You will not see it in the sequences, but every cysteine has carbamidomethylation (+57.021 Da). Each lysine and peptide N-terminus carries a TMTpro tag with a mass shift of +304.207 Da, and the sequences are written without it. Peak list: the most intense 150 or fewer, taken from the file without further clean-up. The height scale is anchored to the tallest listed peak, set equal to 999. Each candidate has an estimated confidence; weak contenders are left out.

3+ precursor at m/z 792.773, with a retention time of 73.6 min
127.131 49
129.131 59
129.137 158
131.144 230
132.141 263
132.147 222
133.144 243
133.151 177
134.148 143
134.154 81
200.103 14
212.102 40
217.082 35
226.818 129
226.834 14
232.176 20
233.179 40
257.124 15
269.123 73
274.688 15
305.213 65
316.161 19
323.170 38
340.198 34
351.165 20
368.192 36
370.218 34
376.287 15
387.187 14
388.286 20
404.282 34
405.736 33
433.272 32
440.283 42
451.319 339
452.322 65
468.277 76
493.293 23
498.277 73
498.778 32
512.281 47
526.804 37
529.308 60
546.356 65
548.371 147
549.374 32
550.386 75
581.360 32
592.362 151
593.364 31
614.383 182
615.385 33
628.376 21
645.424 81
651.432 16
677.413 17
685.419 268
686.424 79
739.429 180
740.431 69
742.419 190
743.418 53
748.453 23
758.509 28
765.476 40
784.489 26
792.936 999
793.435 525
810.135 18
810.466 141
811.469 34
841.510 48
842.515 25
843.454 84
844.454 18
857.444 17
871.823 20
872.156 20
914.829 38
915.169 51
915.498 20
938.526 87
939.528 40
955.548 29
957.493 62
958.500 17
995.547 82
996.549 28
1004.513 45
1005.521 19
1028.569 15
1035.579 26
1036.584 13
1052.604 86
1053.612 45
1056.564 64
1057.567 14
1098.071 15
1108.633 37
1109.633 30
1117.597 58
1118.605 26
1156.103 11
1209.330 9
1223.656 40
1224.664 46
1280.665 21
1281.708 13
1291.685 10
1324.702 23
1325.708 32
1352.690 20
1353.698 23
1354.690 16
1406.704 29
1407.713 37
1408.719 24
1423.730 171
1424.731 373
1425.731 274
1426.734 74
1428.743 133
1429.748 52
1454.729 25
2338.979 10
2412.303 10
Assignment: TSVFAQGLDTPNGVAYK
Certainty: 99%
Also possible: n/a
Calculated monoisotopic mass: 2375.2982 Da
Bond coverage: 15 of 16
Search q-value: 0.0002
From protein: L-sorbosone dehydrogenase (sndH, Q6MP75)
Position in protein: 73-89
Protein's organism: Bdellovibrio bacteriovorus
Order not fixed by the main ion series: T1-S2
What each peak is: reporter at 127.131 | reporter at 129.131 | reporter at 129.137 | reporter at 131.144 | reporter at 132.141 | reporter at 132.147 | reporter at 133.144 | reporter at 133.151 | reporter at 134.148 | reporter at 134.154 | internal-AQG at 257.124 | internal-PNG at 269.123 | whole tag at 305.213 | internal-PNGV at 368.192 | internal-GLDT at 387.187 | y1 at 451.319 | y1 M+1 at 452.322 | b2 at 493.293 | y7^2+ at 526.804 | b3 at 592.362 | b3 M+1 at 593.364 | y2 at 614.383 | y2 M+1 at 615.385 | y3 at 685.419 | y3 M+1 at 686.424 | b4 at 739.429 | b4 M+1 at 740.431 | y4 at 784.489 | b5 at 810.466 | b5 M+1 at 811.469 | y5 at 841.510 | y5 M+1 at 842.515 | b6 at 938.526 | b6 M+1 at 939.528 | y6 at 955.548 | b7 at 995.547 | b7 M+1 at 996.549 | y7-NH3 at 1035.579 | y7-NH3 M+1 at 1036.584 | y7 at 1052.604 | y7 M+1 at 1053.612 | b8 at 1108.633 | b8 M+1 at 1109.633 | b9 at 1223.656 | b9 M+1 at 1224.664 | b10 at 1324.702 | b10 M+1 at 1325.708
Probable second peptide in the scan: YLFDNVPVGTR (2+), giving y5 at 529.308 | b2 at 581.360 | y6 at 628.376 | y7 at 742.419 | b4 at 843.454 | y8 at 857.444 | b5 at 957.493 | y9 at 1004.513 | b6 at 1056.564 | y10 at 1117.597

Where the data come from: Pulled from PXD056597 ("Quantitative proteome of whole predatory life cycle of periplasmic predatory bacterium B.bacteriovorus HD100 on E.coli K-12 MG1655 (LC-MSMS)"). The specimen is from Bdellovibrio bacteriovorus HD100. The sample: strain: HD100 and K-12 MG1655; material: cell pellet; genotype: wild type; medium: Ca/HEPES buffer. The enzyme used for digestion was trypsin. The mass spectrometer used for acquisition was Orbitrap Fusion Lumos.